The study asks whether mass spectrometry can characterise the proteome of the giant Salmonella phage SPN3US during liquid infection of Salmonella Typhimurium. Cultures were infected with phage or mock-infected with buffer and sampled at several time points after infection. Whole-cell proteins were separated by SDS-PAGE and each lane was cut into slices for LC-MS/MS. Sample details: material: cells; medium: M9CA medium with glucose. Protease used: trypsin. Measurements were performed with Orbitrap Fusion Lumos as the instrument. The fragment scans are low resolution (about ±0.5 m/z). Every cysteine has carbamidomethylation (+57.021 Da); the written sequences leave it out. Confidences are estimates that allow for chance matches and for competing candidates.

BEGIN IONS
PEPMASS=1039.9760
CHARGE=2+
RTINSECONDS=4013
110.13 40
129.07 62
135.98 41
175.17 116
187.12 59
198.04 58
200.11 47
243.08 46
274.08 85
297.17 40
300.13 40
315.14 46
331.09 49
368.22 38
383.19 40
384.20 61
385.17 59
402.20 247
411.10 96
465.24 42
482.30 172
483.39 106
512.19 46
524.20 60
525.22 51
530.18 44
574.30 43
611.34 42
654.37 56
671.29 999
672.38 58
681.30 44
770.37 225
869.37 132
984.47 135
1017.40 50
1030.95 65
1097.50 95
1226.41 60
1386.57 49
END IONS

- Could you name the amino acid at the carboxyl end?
  Arginine (R).

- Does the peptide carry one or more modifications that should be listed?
  Negative.

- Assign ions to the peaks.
  175.17 -> y1 +R, 574.30 -> y5, 671.29 -> y6 +P, 770.37 -> y7 +V, 869.37 -> y8 +V, 984.47 -> y9 +D, 1097.50 -> y10 +L, 1226.41 -> y11 +E, 1386.57 -> y12 +C, 331.09 -> b4, 530.18 -> b6 +AQ, 654.37 -> y6-17, 198.04 -> b3-18, 512.19 -> b6-18, 402.20 -> y3 or b5, 1030.95 -> precursor-18(2+), 135.98 -> immonium Y, 672.38 -> y6+i

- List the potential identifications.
  GSADAQYCELDVVPGDLNR
Confidence in the match: firm, 99%
Next best: nothing close

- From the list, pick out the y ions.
  y1, y5, y6, y7, y8, y9, y10, y11 and y12.

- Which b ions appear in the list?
  b4 and b6.

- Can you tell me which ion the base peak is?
  m/z 671.29, ion y6, the last 6 residues (PGDLNR), charge 1+.

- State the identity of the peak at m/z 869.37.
  Ion: y8. m/z: 869.37. Corresponds to the last 8 residues (VVPGDLNR), charge 1+.